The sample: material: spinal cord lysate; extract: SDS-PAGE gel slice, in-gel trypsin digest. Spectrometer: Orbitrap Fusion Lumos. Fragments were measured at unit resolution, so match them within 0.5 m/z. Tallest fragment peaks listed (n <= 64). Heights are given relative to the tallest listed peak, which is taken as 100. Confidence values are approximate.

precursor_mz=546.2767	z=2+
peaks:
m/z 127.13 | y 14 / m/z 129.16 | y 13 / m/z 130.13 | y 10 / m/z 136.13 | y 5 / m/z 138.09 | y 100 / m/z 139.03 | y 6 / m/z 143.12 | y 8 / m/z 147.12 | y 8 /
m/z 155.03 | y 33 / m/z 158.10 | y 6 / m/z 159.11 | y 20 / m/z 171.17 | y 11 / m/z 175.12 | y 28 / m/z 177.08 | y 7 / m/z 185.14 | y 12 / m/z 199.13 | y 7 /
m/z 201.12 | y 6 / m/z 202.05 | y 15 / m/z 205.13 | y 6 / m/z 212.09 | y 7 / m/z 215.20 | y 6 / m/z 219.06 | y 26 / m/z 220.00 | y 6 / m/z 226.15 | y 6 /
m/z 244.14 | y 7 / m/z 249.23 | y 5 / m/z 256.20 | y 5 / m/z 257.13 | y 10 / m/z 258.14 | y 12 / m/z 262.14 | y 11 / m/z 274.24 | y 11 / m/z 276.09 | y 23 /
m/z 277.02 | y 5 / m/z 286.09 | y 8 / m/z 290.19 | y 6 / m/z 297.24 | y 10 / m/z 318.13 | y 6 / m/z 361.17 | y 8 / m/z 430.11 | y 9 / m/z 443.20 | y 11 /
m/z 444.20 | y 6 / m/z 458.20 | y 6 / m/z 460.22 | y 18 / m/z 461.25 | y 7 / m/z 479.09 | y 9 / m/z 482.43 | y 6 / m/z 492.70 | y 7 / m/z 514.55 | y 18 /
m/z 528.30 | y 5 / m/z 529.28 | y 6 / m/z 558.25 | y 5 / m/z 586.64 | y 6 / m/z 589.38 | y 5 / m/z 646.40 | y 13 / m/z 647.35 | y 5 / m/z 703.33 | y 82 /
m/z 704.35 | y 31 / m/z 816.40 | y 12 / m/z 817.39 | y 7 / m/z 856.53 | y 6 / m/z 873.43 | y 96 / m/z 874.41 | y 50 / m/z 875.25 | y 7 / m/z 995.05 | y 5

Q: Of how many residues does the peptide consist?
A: The peptide has 9 residues.

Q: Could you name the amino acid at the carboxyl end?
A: Arginine, R.

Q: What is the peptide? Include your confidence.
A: AM[Oxidation]GIGWWVR - confident, 99%

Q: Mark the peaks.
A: 158.10 y1-NH3+, 159.11 imm W, 175.12 y1+, 201.12 b2-H2O+, 202.05 b2-NH3+, 219.06 b2+, 256.20 y2-H2O+, 257.13 y2-NH3+, 258.14 b3-H2O+, 274.24 y2+, 276.09 b3+, 361.17 a4+, 443.20 y3-NH3+, 460.22 y3+, 461.25 y3+ iso1, 646.40 y4+, 647.35 y4+ iso1, 703.33 y5+, 704.35 y5+ iso1, 816.40 y6+, 817.39 y6+ iso1, 856.53 y7-NH3+, 873.43 y7+, 874.41 y7+ iso1

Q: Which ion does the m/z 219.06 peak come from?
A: The signal at m/z 219.06 is annotated b2+: the first 2 residues (AM), charge 1+.

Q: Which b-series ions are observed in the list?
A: b2 and b3.

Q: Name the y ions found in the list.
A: y1, y2, y3, y4, y5, y6 and y7.